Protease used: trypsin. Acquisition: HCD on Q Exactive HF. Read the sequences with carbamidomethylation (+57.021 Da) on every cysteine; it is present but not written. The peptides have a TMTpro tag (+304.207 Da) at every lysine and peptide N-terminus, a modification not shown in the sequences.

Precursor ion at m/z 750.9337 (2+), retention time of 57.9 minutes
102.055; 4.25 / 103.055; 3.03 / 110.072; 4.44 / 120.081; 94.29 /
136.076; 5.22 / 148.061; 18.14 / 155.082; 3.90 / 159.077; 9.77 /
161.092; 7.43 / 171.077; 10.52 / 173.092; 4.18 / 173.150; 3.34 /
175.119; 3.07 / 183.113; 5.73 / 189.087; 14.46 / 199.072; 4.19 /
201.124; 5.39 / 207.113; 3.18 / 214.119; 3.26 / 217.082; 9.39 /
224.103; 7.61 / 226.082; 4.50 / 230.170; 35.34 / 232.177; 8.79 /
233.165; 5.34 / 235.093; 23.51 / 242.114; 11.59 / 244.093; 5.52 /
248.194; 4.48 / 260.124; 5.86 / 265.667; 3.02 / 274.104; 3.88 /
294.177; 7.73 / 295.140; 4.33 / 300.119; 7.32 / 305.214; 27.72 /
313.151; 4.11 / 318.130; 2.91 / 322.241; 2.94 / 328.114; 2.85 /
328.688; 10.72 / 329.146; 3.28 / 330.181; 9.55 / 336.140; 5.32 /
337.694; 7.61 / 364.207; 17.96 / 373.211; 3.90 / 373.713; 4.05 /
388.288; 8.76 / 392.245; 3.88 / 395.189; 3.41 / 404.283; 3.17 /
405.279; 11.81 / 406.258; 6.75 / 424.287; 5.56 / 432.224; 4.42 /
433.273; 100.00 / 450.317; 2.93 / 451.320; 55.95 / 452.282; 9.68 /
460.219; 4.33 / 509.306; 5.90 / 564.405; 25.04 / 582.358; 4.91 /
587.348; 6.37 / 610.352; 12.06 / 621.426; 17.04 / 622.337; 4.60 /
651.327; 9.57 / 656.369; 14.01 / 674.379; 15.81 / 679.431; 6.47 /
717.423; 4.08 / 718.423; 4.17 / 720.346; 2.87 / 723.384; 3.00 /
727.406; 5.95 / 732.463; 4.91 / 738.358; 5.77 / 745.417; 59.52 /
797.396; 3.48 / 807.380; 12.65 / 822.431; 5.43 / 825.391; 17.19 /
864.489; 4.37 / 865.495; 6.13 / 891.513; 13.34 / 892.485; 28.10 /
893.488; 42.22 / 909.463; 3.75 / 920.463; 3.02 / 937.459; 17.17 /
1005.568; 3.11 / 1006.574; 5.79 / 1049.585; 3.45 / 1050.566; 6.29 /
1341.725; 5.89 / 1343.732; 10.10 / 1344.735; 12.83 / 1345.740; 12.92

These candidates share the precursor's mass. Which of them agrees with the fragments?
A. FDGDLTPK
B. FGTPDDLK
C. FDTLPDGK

FGTPDDLK, listed as B.

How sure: 98%
What each peak is: 120.08 F immonium, 451.32 y1, 305.21 whole tag, 564.41 y2, 937.46 b6, 891.51 y5, 610.35 b3, 452.28 b1, 679.43 y3, 509.31 b2, 424.29 a1, 822.43 b5, 582.36 a3, 909.46 a6, 1049.59 y7, 328.11 internal-PDD
Likely also present: SSGDSSINESSFQGLK [z=3] - 621.43 y3, 651.33 b4, 738.36 b5, 825.39 b6